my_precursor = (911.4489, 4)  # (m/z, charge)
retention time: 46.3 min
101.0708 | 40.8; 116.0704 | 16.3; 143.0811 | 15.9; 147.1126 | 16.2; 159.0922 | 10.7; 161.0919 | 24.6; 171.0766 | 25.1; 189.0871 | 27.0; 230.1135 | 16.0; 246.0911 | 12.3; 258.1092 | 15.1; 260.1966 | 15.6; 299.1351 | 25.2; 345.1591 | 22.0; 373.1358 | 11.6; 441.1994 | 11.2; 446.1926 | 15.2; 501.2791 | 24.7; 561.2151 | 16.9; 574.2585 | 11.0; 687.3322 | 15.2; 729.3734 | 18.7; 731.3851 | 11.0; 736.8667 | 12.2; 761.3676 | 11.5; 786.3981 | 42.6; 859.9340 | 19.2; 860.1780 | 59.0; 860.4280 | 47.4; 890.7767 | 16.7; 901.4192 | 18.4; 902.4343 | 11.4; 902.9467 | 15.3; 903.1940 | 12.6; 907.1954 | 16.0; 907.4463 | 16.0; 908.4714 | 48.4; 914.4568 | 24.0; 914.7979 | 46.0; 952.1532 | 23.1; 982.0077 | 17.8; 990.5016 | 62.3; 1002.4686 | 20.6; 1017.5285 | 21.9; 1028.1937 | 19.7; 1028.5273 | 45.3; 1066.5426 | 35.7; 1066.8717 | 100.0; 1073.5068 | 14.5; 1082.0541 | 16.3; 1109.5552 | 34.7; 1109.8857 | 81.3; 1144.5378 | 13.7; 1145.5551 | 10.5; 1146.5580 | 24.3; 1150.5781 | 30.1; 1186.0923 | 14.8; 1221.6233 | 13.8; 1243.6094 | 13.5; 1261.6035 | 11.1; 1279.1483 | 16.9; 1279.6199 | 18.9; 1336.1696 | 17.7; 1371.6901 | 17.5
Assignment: STQEDIDLALDAAHEAFPAWSNASATERSNALLK (very high)
Molecular formula: C157H244N44O56 | Error: +1.8 ppm | Cleavages seen: 20 of 33 | From protein: Aldehyde Dehydrogenase (Celly_1449, F0RIE5) | Position in protein: 47-80 | Measured neutral mass: 3641.766 Da
Fragment annotation: {"147.11": "y1", "260.20": "y2", "731.39": "y14(2+)", "859.93": "y16(2+)", "908.47": "y17(2+)", "982.01": "y18(2+)", "1017.53": "y19(2+)", "1082.05": "y20(2+)", "1150.58": "y21(2+)", "1186.09": "y22(2+)", "1221.62": "y23(2+)", "1279.15": "y24(2+)", "890.78": "y25(3+)", "914.46": "y26(3+)", "952.15": "y27(3+)", "990.50": "y28(3+)", "1028.19": "y29(3+)", "1066.54": "y30(3+)", "1109.56": "y31(3+)", "189.09": "b2", "446.19": "b4", "561.22": "b5", "171.08": "b2-18", "299.14": "b3-18", "161.09": "a2", "907.20": "prec-17(4+)", "143.08": "AA internal", "230.11": "TQ internal", "258.11": "QE internal", "345.16": "AWS internal", "373.14": "QED internal", "101.07": "imm Q", "159.09": "imm W", "907.45": "prec-17(4+) iso1", "914.80": "y26(3+) iso1", "1028.53": "y29(3+) iso1", "1066.87": "y30(3+) iso1", "1109.89": "y31(3+) iso1"}

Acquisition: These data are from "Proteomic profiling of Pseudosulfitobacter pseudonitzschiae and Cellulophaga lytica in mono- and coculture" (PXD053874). Species in the dataset: Cellulophaga lytica and Pseudosulfitobacter pseudonitzschiae. The proteins underwent trypsin digestion. MS instrument: Orbitrap Exploris 480 | fragmentation: HCD.